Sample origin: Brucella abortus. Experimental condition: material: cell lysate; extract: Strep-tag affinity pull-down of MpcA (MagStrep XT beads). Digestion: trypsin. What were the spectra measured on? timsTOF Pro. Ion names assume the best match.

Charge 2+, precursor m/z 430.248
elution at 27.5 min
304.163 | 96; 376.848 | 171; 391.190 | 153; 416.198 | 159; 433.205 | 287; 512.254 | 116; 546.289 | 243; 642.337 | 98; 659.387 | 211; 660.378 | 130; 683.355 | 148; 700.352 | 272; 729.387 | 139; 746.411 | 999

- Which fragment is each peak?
  304.163 y2+; 433.205 y3+; 546.289 y4+; 746.411 y6+; 642.337 y5-NH3+; 729.387 y6-NH3+

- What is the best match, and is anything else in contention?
  * ISLLEER 99%

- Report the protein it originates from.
  Dihydrodipicolinate synthase family protein (BruAb1_2025, Q57AK8), residues 232 to 238.

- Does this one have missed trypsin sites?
  No missed sites.

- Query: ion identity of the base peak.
  The signal at m/z 746.411 is annotated y6+: the last 6 residues (SLLEER), charge 1+.

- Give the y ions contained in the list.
  y2, y3, y4 and y6.